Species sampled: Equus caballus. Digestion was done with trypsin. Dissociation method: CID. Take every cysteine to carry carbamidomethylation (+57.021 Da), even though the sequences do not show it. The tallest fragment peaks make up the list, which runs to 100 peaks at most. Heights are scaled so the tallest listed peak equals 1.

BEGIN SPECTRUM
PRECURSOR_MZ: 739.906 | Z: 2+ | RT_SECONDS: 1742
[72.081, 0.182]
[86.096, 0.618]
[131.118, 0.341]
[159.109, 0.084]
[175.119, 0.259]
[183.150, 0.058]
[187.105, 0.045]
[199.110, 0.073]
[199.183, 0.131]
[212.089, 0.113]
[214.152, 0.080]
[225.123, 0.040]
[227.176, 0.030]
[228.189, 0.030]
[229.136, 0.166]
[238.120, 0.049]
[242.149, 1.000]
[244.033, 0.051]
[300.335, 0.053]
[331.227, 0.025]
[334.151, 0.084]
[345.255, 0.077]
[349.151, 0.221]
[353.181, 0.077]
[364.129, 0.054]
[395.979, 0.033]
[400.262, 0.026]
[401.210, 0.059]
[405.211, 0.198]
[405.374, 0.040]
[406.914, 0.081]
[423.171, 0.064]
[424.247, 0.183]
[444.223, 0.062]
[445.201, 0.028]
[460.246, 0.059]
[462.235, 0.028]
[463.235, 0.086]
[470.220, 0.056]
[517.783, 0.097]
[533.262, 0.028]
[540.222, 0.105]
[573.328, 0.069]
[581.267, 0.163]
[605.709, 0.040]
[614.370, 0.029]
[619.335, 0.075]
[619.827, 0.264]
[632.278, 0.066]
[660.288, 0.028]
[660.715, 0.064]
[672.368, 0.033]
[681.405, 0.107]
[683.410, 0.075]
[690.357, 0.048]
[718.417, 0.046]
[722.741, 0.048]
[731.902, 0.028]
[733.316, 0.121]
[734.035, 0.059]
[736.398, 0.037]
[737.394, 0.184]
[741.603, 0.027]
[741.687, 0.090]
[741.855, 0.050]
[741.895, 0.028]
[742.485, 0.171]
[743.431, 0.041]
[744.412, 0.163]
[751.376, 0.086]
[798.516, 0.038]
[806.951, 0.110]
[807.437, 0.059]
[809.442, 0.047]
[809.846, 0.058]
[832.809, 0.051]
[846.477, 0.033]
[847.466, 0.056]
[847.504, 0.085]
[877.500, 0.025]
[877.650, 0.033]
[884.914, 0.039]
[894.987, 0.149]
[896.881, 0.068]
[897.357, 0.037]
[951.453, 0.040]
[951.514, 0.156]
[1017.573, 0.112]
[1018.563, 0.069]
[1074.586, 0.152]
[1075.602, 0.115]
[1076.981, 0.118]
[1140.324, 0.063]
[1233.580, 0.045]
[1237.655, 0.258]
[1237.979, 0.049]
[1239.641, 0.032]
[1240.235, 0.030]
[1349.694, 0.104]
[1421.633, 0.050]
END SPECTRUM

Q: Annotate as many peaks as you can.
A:
86.10  imm. L/I
175.12  y1
214.15  a2
225.12  b2-NH3
242.15  b2
349.15  int. QYG
405.21  b3
444.22  b4-H2O
445.20  b4-NH3
460.25  y4
462.24  b4
573.33  y5
619.34  y11++
672.37  b6
736.40  y6
807.44  y7
1017.57  y9
1074.59  y10
1237.66  y11

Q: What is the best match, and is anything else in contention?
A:
1. LQYGPLAYILGDR, probability 99%

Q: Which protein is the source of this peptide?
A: NADH dehydrogenase [ubiquinone] 1 alpha subcomplex subunit 10, mitochondrial (NDUFA10, A0A9L0SF30), residues 36 to 48.

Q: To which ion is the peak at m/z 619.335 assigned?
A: m/z 619.335 represents y11++, namely the last 11 residues (YGPLAYILGDR), charge 2+.

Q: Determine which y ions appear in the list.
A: y1, y4, y5, y6, y7, y9, y10 and y11.

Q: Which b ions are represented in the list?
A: b2, b3, b4 and b6.